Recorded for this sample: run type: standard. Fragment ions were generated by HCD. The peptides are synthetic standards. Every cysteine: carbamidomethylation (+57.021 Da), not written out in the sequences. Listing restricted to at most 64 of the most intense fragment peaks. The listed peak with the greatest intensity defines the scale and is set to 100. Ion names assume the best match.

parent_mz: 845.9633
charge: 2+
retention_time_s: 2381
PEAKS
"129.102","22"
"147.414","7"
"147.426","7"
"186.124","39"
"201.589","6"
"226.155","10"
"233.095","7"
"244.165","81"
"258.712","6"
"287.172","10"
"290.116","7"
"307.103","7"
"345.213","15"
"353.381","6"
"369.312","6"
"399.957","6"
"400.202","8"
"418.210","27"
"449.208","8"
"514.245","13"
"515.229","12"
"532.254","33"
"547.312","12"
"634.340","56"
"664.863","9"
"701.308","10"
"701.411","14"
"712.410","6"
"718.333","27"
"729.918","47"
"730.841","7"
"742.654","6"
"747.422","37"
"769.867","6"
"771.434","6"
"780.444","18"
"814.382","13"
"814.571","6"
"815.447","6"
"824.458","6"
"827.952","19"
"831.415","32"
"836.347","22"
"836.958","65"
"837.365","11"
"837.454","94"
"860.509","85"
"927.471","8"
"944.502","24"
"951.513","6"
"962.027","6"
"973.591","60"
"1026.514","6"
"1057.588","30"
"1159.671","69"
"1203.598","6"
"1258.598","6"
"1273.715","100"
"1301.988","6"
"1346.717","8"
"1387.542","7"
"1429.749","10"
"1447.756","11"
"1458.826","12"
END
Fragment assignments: 244.165 = y2; 345.213 = y3; 547.312 = y5; 634.340 = y6; 747.422 = y7; 860.509 = y8; 973.591 = y9; 1159.671 = y10; 1273.715 = y11; 701.411 = y12(2+); 1458.826 = y13; 729.918 = y13(2+); 780.444 = y14(2+); 233.095 = b2; 290.116 = b3; 418.210 = b4; 532.254 = b5; 718.333 = b6; 831.415 = b7; 944.502 = b8; 1057.588 = b9; 1346.717 = b12; 1447.756 = b13; 129.102 = y1-H2O; 226.155 = y2-H2O; 771.434 = y14-H2O(2+); 400.202 = b4-H2O; 514.245 = b5-H2O; 515.229 = b5-NH3; 701.308 = b6-NH3; 927.471 = b8-NH3; 1429.749 = b13-H2O; 836.958 = prec-H2O(2+); 837.454 = prec-NH3(2+); 186.124 = internal-GK; 287.172 = internal-TGK
Top hit: MTGKNWILISTTTPK [firm]
Modified residues: none
Molecular formula: C76H127N19O22S
Monoisotopic mass: 1689.9124 Da
Mass error: -0.2 ppm
Cleavages seen: 12 of 14
Order not fixed by the main ion series: P14-K15